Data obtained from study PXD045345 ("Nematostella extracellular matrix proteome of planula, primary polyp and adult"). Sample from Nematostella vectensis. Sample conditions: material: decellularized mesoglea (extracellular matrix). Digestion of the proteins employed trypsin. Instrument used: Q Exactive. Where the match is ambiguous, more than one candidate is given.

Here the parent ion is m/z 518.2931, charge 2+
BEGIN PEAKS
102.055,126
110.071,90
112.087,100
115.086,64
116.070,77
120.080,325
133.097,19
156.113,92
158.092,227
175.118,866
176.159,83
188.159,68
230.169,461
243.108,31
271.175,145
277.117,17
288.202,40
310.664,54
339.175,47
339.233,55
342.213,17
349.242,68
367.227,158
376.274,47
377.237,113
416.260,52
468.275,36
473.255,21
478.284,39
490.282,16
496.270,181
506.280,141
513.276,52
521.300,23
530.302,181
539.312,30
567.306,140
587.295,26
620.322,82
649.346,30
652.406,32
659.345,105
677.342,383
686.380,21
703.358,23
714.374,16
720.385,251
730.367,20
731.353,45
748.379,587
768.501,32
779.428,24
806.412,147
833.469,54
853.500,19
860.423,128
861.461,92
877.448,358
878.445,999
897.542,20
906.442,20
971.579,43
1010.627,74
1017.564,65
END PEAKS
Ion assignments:
- y1 +R, 175.118
- y2 +L, 288.202
- y4 +GA, 416.260
- y5 +N, 530.302
- y6 +E, 659.345
- b1 +[TMT6plex]-F, 377.237
- b2 +E, 506.280
- b3 +N, 620.322
- b4 +G, 677.342
- b5 +A, 748.379
- b6 +L, 861.461
- y1-NH3, 158.092
- y2-NH3, 271.175
- y3-NH3, 342.213
- y5-NH3, 513.276
- b5-H2O, 730.367
- b5-NH3, 731.353
- a1, 349.242
- a2, 478.284
- a4, 649.346
- a5, 720.385
- a6, 833.469
- int. NGA, 243.108
- imm(E), 102.055
- imm(R-NH3), 112.087
- imm(F), 120.080
- whole tag, 230.169
Assignment: [TMT6plex]-FENGALR
Confidence: almost certain
Mods: a TMT 6/10/11-plex tag on the N-terminus
Chemical formula: C43[13C]4H75N12[15N]O13
Theoretical neutral mass: 1034.5712 Da
Explained intensity: 58%
Backbone bonds with an ion: 6 of 6
Protein match: RNB domain-containing protein (NEMVEDRAFT_v1g21213, A7S1B6)
Protein positions: 461-467
Protein's organism: Nematostella vectensis
Order not shown by the fragments: none